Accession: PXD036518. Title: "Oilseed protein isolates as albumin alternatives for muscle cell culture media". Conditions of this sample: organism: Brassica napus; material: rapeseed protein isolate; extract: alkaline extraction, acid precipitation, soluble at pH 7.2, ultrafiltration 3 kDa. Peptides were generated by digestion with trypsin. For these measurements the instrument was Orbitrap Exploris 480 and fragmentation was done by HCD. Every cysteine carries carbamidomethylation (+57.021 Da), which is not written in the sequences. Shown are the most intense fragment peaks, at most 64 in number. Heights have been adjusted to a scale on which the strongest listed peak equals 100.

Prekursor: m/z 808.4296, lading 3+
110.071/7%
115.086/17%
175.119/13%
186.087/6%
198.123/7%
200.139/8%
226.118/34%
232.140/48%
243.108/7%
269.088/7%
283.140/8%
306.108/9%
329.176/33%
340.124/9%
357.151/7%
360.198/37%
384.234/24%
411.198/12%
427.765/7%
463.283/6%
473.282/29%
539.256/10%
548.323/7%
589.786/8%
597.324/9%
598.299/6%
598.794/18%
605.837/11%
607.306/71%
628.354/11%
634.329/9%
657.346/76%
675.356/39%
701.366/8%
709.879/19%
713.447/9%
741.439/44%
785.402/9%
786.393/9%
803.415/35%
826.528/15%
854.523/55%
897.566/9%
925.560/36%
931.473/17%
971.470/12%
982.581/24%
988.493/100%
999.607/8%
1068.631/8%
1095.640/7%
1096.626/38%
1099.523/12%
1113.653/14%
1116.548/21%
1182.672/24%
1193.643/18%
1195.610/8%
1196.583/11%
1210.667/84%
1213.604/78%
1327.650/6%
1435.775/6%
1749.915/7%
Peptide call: NLRPFLLAGNNPQGQQW(ox)LQGR - low; alternatively NLRPFLIAGNNPQGQQW(ox)LQGR - low
Mass alone cannot separate the I and L versions.
Neutral mass: 2422.267 Da
Ions assigned for the leading candidate: 175.119 -> y(1) | 186.087 -> internal QG | 198.123 -> internal PQ-CO | 200.139 -> a(2) | 226.118 -> internal PQ | 232.140 -> y(2) | 243.108 -> internal AGN | 283.140 -> internal PQG | 357.151 -> internal AGNN | 360.198 -> y(3) | 384.234 -> b(3) | 411.198 -> internal PQGQ | 427.765 -> b(7)²⁺ | 463.283 -> b(8)²⁺ | 473.282 -> y(4) | 539.256 -> internal PQGQQ | 597.324 -> b(11)-NH3²⁺ | 598.794 -> y(10)-NH3²⁺ | 605.837 -> b(11)²⁺ | 607.306 -> y(10)²⁺ | 628.354 -> b(5) | 675.356 -> y(5) | 709.879 -> b(13)-NH3²⁺ | 713.447 -> a(6) | 741.439 -> b(6) | 786.393 -> y(6)-NH3 | 803.415 -> y(6) | 826.528 -> a(7) | 854.523 -> b(7) | 897.566 -> a(8) | 925.560 -> b(8) | 931.473 -> y(7) | 971.470 -> y(8)-NH3 | 982.581 -> b(9) | 988.493 -> y(8) | 1068.631 -> a(10) | 1096.626 -> b(10) | 1099.523 -> y(9)-NH3 | 1116.548 -> y(9) | 1182.672 -> a(11) | 1193.643 -> b(11)-NH3 | 1196.583 -> y(10)-NH3 | 1210.667 -> b(11) | 1213.604 -> y(10) | 1327.650 -> y(11) | 1435.775 -> b(13)